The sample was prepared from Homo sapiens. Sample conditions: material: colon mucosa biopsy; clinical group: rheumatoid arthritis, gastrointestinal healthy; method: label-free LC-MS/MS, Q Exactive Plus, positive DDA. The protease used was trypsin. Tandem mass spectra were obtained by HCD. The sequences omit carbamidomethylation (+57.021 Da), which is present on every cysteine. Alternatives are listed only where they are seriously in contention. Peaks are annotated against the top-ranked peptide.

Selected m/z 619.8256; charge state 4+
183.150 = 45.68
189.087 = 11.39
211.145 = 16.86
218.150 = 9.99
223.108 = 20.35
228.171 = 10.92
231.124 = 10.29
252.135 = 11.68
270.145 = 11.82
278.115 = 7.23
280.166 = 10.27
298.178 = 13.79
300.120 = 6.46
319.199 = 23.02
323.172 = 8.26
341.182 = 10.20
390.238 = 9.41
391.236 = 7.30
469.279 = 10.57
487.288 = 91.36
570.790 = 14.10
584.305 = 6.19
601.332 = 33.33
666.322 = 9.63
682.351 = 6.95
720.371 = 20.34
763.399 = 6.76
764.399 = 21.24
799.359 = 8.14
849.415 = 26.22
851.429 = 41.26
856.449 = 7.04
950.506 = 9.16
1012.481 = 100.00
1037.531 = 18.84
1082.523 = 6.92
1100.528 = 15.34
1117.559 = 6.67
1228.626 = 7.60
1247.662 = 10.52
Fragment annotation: 183.150: int(PI-CO), 189.087: b2, 211.145: int(PI), 218.150: y2, 252.135: int(PAT-H2O), 270.145: int(PAT), 278.115: int(YN), 280.166: int(PIS-H2O), 298.178: int(PIS), 300.120: b3-H2O, 319.199: y3, 341.182: int(PATA), 390.238: y4, 469.279: y5-H2O, 487.288: y5, 584.305: y6-NH3, 601.332: y6, 666.322: b6-H2O, 763.399: b14++, 764.399: y7, 799.359: b7, 851.429: y8, 856.449: b16++, 950.506: y9, 1037.531: y10, 1082.523: b10-H2O, 1100.528: b10, 1228.626: b11, 1247.662: y12
Likeliest peptide: TSETKHDTSLKPISVSYNPATAK as its M+1 isotope
Match confidence: very likely, 90%
Molecular formula: C107H175N29O38
Bonds covered: 13 of 22
Source protein: Carbonic anhydrase 1 (CA1, P00915)
Protein's organism: Homo sapiens